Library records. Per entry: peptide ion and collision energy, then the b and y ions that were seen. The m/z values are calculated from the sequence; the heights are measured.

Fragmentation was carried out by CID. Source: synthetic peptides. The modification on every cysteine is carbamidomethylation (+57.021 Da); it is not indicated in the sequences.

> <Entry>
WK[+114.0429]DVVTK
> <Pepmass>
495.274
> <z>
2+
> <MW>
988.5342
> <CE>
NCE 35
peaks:
147.113 0.07 <y1>
248.160 0.29 <y2>
281.166 0.02 <y5(2+)>
347.229 0.16 <y3>
371.698 0.03 <b5(2+)>
402.235 0.05 <y6(2+)>
422.222 0.08 <b6(2+)>
429.224 0.24 <b2>
446.297 0.27 <y4>
544.251 0.18 <b3>
561.324 1.00 <y5>
643.320 0.08 <b4>
742.388 0.24 <b5>
803.462 0.18 <y6>
843.436 0.19 <b6>

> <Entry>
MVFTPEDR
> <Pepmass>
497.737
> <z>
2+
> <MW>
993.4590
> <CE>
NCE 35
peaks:
231.116 0.28 <b2>
378.185 0.09 <b3>
382.682 0.04 <y6(2+)>
479.232 0.17 <b4>
516.241 0.26 <y4>
617.289 0.18 <y5>
764.357 1.00 <y6>
863.426 0.04 <y7>

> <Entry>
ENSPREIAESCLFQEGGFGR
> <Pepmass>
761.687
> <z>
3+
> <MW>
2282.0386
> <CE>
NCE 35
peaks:
232.140 0.12 <y2>
244.093 0.05 <b2>
331.125 0.07 <b3>
375.680 0.07 <y7(2+)>
379.209 0.09 <y3>
428.178 0.05 <b4>
436.230 0.23 <y4>
449.214 0.30 <y8(2+)>
493.252 0.88 <y5>
505.756 0.05 <y9(2+)>
513.746 0.09 <b9(2+)>
557.262 0.14 <b10(2+)>
584.279 0.07 <b5>
585.772 0.14 <y10(2+)>
622.294 0.81 <y6>
629.288 0.23 <y11(2+)>
637.278 0.21 <b11(2+)>
693.809 0.47 <y12(2+)>
713.321 0.07 <b6>
729.328 0.53 <y13(2+)>
750.353 0.81 <y7>
767.354 0.07 <b13(2+)>
785.870 0.02 <y14(2+)>
826.405 0.05 <b7>
831.383 0.42 <b14(2+)>
850.391 0.05 <y15(2+)>
895.904 0.77 <b15(2+)>
897.442 1.00 <b8>
924.415 0.30 <b16(2+)>
952.926 0.28 <b17(2+)>
976.968 0.09 <y17(2+)>
1010.505 0.28 <y9>
1020.484 0.21 <y18(2+)>
1026.485 0.70 <b9>
1054.971 0.14 <b19(2+)>
1113.517 0.07 <b10>
1170.536 0.05 <y10>
1257.568 0.09 <y11>
1386.611 0.07 <y12>

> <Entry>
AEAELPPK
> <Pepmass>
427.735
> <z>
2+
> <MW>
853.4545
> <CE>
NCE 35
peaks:
201.087 0.40 <b2>
244.166 0.03 <y2>
272.124 0.08 <b3>
327.695 0.02 <y6(2+)>
341.218 0.47 <y3>
392.216 0.02 <y7(2+)>
401.167 0.06 <b4>
454.302 0.11 <y4>
514.251 0.24 <b5>
583.345 0.12 <y5>
611.304 0.02 <b6>
654.382 1.00 <y6>
708.356 0.02 <b7>
783.425 0.01 <y7>

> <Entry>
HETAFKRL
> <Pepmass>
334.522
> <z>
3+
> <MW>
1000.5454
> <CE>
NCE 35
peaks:
208.653 0.08 <y3(2+)>
267.109 0.28 <b2>
282.187 0.64 <y4(2+)>
288.203 0.28 <y2>
317.705 0.12 <y5(2+)>
368.156 0.64 <b3>
416.298 1.00 <y3>
432.751 0.52 <y7(2+)>
435.733 0.12 <b7(2+)>
439.194 0.68 <b4>
563.366 0.36 <y4>
586.262 0.08 <b5>

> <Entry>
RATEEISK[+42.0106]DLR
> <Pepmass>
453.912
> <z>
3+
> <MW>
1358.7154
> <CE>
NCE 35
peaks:
175.119 0.07 <y1>
228.146 0.01 <b2>
287.171 0.09 <y4(2+)>
288.203 0.20 <y2>
294.143 0.05 <b5(2+)>
329.193 0.02 <b3>
330.687 0.78 <y5(2+)>
350.685 0.33 <b6(2+)>
387.229 0.31 <y6(2+)>
394.201 0.39 <b7(2+)>
403.230 0.38 <y3>
458.236 0.03 <b4>
479.254 0.10 <b8(2+)>
536.767 0.21 <b9(2+)>
573.336 0.35 <y4>
587.278 0.93 <b5>
593.309 0.09 <b10(2+)>
660.367 1.00 <y5>
700.362 0.47 <b6>
773.452 0.04 <y6>
787.394 0.04 <b7>
1072.527 0.01 <b9>

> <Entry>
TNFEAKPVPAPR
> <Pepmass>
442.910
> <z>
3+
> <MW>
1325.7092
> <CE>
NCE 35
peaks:
175.119 0.02 <y1>
216.098 0.14 <b2>
220.634 0.14 <y4(2+)>
272.172 0.07 <y2>
318.695 0.05 <y6(2+)>
343.209 0.03 <y3>
346.174 0.02 <b6(2+)>
363.166 0.05 <b3>
382.742 0.02 <y7(2+)>
418.261 0.11 <y8(2+)>
440.262 0.02 <y4>
482.782 0.16 <y9(2+)>
492.209 0.03 <b4>
556.317 1.00 <y10(2+)>
563.246 0.05 <b5>
613.338 0.05 <y11(2+)>
636.383 0.04 <y6>
691.341 0.02 <b6>
887.462 0.03 <b8>

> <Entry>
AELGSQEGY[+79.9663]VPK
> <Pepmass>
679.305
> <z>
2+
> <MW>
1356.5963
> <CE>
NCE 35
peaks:
201.087 0.03 <b2>
244.166 0.21 <y2>
314.171 0.05 <b3>
343.234 0.14 <y3>
371.193 0.02 <b4>
458.225 0.03 <b5>
494.213 0.02 <y8(2+)>
522.724 0.02 <y9(2+)>
579.266 1.00 <y10(2+)>
586.264 0.11 <y4>
643.285 0.25 <y5>
643.787 0.04 <y11(2+)>
715.326 0.08 <b7>
772.347 0.14 <b8>
900.386 0.02 <y7>
987.418 0.14 <y8>
1015.377 0.18 <b9>
1044.440 0.36 <y9>
1114.445 0.52 <b10>
1157.524 0.08 <y10>
1211.498 0.01 <b11>

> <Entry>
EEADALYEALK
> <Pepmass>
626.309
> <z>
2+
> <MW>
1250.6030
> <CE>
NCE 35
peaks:
259.092 0.07 <b2>
260.197 0.17 <y2>
312.174 0.12 <y5(2+)>
330.130 0.02 <b3>
331.234 0.41 <y3>
445.157 0.02 <b4>
460.277 0.66 <y4>
497.266 0.14 <y9(2+)>
516.194 0.06 <b5>
736.424 1.00 <y6>
792.341 0.05 <b7>
807.461 0.51 <y7>
921.384 0.02 <b8>
922.488 0.28 <y8>
992.421 0.02 <b9>
993.525 0.30 <y9>
1105.505 0.05 <b10>

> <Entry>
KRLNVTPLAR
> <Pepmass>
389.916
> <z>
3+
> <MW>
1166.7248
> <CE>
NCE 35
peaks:
175.119 0.02 <y1>
228.650 0.22 <y4(2+)>
246.156 0.03 <y2>
279.174 0.05 <y5(2+)>
306.203 0.04 <b5(2+)>
356.727 0.28 <b6(2+)>
359.240 0.05 <y3>
456.293 1.00 <y4>
461.795 0.01 <b8(2+)>
497.314 0.02 <b9(2+)>
512.330 0.02 <b4>
520.322 0.02 <y9(2+)>
557.341 0.06 <y5>
611.399 0.03 <b5>
712.446 0.03 <b6>